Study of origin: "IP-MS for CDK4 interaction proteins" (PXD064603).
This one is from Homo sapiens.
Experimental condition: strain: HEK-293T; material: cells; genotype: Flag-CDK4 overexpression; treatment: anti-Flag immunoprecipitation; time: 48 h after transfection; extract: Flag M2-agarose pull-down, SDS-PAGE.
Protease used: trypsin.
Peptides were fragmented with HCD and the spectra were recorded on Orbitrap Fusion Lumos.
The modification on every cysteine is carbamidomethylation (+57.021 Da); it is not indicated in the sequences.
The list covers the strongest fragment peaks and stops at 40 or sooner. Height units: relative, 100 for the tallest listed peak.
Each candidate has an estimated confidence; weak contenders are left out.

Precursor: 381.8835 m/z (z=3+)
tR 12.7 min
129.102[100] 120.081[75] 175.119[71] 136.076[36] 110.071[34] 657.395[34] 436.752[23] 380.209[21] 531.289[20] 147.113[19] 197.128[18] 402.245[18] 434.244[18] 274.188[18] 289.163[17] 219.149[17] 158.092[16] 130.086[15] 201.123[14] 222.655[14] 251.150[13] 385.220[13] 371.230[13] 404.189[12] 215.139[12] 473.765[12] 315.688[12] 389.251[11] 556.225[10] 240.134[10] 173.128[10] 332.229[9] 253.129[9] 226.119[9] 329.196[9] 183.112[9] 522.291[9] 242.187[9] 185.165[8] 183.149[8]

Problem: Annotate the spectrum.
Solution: 158.092 y1-17, 175.119 y1, 242.187 b2, 274.188 y2, 371.230 b3, 385.220 y3-17, 402.245 y3, 531.289 y4

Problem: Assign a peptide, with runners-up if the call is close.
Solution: LKELEEQVR 0.98

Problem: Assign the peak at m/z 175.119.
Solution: m/z: 175.119 | Ion: y1 | Description: the last residue (R), charge 1+

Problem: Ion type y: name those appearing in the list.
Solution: y1, y2, y3 and y4.

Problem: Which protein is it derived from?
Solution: KN motif and ankyrin repeat domain-containing protein 1 (KANK1, Q14678), residues 274 to 282.

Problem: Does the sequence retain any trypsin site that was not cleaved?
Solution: Cleavage did not occur after K2; the total is 1.